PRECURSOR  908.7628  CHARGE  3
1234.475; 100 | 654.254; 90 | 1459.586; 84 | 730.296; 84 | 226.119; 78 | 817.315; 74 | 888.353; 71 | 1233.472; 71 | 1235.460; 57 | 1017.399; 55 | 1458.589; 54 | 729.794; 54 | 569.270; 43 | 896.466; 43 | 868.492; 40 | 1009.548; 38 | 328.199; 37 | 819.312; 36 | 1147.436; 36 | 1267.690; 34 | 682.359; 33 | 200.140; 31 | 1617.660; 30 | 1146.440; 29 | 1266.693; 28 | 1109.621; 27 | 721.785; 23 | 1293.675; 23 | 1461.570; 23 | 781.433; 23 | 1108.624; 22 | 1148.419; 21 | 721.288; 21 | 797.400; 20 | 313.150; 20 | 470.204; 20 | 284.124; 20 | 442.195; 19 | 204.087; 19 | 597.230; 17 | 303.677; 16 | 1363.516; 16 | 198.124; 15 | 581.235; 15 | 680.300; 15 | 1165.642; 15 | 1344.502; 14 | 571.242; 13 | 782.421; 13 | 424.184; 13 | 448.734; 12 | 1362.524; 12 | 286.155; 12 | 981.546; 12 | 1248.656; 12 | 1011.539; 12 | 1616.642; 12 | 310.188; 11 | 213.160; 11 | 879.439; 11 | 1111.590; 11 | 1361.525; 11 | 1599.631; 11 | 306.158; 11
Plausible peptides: {"AKQPGEWVIVGTPQSEEAYGC[Carbamidomethyl]MMR": 0.99}
PTMs: carbamidomethylation on C21
Calculated monoisotopic mass: 2723.2506 Da
Matched intensity: 79%
Neutral mass: 2723.267 Da
Residues the ladder does not order: A1-K2, P4-W7, C21-M22, M23-R24
Identified fragments: 198.12 [int(QP-CO)] | 200.14 [b2] | 213.16 [int(VI)] | 226.12 [int(QP)] | 284.12 [int(PGE)] | 286.16 [int(WV)] | 306.16 [y2] | 310.19 [b3-H2O] | 313.15 [int(PQS)] | 328.20 [b3] | 442.20 [int(PQSE)] | 448.73 [b8++] | 470.20 [int(PGEW)] | 569.27 [int(PGEWV)] | 597.23 [y4] | 654.25 [y5] | 682.36 [int(PGEWVI)] | 721.29 [y12-NH3++] | 721.79 [y12-NH3++ iso1] | 729.79 [y12++] | 730.30 [y12++ iso1] | 797.40 [b7] | 817.32 [y6] | 879.44 [b8-NH3] | 888.35 [y7] | 896.47 [b8] | 1009.55 [b9] | 1017.40 [y8] | 1108.62 [b10] | 1109.62 [b10 iso1] | 1146.44 [y9] | 1147.44 [y9 iso1] | 1165.64 [b11] | 1233.47 [y10] | 1234.48 [y10 iso1] | 1266.69 [b12] | 1267.69 [b12 iso1] | 1344.50 [y11-NH3] | 1361.53 [y11] | 1362.52 [y11 iso1] | 1363.52 [y11 iso2] | 1458.59 [y12] | 1459.59 [y12 iso1] | 1599.63 [y14-NH3] | 1616.64 [y14]

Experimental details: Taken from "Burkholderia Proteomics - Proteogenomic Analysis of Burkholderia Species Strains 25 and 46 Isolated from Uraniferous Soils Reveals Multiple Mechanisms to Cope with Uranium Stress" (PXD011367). This one is from Burkholderia sp. H5.7(2011). The sample: strain: SRS-46; genome: SAMN08567954; material: cells; treatment: untreated (no uranium); dose: 0 µM uranium; time: 1 day; medium: 4 M medium with 0.04% yeast extract. The peptides result from digestion with trypsin. Instrument used: Q Exactive.